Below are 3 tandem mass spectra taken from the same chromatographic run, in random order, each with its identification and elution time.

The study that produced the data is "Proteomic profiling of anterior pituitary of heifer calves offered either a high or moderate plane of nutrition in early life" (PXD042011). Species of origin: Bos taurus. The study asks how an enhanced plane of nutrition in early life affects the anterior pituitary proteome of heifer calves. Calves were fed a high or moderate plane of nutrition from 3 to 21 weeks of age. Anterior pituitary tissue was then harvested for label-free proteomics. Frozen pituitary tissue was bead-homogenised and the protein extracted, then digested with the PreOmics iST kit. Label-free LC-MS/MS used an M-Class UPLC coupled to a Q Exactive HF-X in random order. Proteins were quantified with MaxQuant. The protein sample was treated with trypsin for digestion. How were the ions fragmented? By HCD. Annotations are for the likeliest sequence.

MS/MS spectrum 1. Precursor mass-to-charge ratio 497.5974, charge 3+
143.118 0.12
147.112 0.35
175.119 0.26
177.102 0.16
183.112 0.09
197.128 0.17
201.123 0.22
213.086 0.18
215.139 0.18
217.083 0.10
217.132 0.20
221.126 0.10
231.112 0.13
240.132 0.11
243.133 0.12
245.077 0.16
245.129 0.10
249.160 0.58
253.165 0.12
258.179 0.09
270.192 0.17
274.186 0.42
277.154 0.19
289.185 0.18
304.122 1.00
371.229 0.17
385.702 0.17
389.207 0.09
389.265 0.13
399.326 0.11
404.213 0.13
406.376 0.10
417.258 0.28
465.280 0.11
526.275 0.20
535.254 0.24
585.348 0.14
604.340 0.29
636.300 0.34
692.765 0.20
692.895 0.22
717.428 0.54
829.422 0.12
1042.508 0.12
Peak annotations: 147.112: y1; 289.185: y3; 404.213: y4; 535.254: y5; 636.300: y6; 243.133: b2; 371.229: b3; 201.123: y2-NH3; 215.139: a2
Sequence: LEKLEELTMDAAK [very strong, 99%]
Retention time: 47.3 min

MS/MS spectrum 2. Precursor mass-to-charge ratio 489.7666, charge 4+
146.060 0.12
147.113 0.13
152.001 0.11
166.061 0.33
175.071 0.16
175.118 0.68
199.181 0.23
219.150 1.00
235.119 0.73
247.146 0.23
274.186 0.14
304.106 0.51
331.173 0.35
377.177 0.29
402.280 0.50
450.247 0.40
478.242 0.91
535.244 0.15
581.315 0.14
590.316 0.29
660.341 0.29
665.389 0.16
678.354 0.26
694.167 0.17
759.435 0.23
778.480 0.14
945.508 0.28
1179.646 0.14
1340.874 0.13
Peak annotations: 147.113: y1; 402.280: y3; 759.435: y6; 945.508: y7; 1179.646: y9; 590.316: y9 2+; 331.173: b3; 478.242: b4; 678.354: b6; 581.315: y9-H2O 2+; 660.341: b6-H2O; 450.247: a4
Sequence: RSSFLSVPHWIEDVRK [very strong, 99%]
Retention time: 59.2 min

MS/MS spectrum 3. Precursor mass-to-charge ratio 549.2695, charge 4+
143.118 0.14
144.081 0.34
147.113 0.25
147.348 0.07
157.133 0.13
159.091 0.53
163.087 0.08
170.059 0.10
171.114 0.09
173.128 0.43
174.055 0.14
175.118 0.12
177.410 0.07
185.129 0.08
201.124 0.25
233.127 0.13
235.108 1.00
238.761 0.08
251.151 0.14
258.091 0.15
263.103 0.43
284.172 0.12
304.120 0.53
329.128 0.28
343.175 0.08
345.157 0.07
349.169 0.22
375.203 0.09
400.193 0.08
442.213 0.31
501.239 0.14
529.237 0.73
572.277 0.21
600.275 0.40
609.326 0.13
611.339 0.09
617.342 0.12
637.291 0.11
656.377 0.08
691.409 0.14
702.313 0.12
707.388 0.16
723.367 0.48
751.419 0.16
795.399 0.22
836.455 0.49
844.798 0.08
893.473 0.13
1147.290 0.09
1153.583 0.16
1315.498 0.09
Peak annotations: 147.113: y1; 284.172: y2; 707.388: y5; 893.473: y6; 1153.583: y8; 343.175: b3; 400.193: b4; 529.237: b5; 600.275: b6; 349.169: b7 2+; 163.087: b3-H2O 2+; 501.239: a5; 572.277: a6; 329.128: int. APC[+57.0215]; 345.157: int. C[+57.0215]AL; 442.213: int. PC[+57.0215]AL; 159.091: imm(W)
Sequence: RADGEAPC[+57.0215]ALPYWYFLHK [very strong, 99%]
Retention time: 73.7 min